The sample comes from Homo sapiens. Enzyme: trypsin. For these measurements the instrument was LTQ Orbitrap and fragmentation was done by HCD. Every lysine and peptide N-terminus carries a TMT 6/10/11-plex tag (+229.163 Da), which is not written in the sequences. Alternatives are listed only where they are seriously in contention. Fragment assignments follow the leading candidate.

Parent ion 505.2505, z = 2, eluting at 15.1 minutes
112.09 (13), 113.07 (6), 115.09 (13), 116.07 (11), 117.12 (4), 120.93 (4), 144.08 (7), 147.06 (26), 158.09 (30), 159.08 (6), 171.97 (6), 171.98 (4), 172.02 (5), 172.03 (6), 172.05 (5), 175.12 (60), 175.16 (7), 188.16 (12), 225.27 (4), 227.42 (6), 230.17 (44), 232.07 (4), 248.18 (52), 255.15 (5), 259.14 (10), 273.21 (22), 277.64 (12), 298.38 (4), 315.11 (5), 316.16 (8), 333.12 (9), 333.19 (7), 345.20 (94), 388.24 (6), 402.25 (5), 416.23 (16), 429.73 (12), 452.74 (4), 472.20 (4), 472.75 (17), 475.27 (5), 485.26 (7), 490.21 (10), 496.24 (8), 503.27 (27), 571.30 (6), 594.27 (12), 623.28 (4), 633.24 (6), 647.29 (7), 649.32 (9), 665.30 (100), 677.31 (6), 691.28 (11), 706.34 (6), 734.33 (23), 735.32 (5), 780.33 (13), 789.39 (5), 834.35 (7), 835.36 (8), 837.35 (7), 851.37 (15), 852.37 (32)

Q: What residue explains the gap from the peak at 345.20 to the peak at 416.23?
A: The match is alanine (A): gap 71.03, residue mass 71.04.

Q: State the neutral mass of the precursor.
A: 1008.486 Da [(m/z − 1.00728) × 2].

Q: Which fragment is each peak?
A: {"y1 +R": 175.12, "y5": 594.27, "y6 +A": 665.30, "b1 +D": 345.20, "b2 +A": 416.23, "b5 +M[Oxidation]GN": 734.33, "y1-NH3": 158.09, "y2-NH3": 259.14, "y6-H2O": 647.29, "a2": 388.24, "a5": 706.34, "precursor-H2O(2+)": 496.24, "imm. R-NH3": 112.09, "cleaved tag": 230.17}

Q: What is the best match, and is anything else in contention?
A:
1. DAM[Oxidation]GNTR: highly likely, 85%

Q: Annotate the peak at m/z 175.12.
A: The peak at m/z 175.12 is y1: the last residue (R), charge 1+.